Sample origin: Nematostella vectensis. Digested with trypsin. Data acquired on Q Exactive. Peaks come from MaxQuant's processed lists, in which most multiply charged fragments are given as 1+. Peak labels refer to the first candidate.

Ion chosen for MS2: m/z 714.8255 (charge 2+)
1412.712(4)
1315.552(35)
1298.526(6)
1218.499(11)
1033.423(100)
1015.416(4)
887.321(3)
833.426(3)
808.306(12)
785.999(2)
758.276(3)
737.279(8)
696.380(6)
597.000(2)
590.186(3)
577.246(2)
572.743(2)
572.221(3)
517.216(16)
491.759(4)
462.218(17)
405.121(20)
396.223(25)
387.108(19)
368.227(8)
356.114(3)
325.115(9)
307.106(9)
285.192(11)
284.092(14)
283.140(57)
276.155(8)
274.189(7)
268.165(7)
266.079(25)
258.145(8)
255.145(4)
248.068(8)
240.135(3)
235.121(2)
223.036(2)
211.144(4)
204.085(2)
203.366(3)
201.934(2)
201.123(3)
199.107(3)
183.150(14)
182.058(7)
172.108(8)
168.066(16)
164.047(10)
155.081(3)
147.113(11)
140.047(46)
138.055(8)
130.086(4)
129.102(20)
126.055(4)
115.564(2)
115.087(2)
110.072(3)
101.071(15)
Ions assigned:
- y_1 +K, 147.113
- y_2 +E, 276.155
- y_4 +GE, 462.218
- y_5 +D, 577.246
- y_6 +C[Carbamidomethyl], 737.279
- y_7 +A, 808.306
- y_9 +PQ, 1033.423
- y_9 2+, 517.216
- y_11 +GQ, 1218.499
- y_12 +P, 1315.552
- b_2 +LP, 211.144
- b_3 +G, 268.165
- b_4 +Q, 396.223
- y_1-H2O, 129.102
- y_1-NH3, 130.086
- y_2-H2O, 258.145
- y_9-H2O, 1015.416
- y_12-NH3, 1298.526
- a_2, 183.150
- a_4, 368.227
- PG internal, 155.081
- PGQ internal, 283.140
- immonium Q, 101.071
Plausible peptides:
#1 LPGQPQAC[Carbamidomethyl]DGEEK [very high]
Bond coverage: 10 of 12
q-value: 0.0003
Source protein: Ubiquitin carboxyl-terminal hydrolase (NEMVEDRAFT_v1g189407, A7SFZ8)
Protein positions: 215-227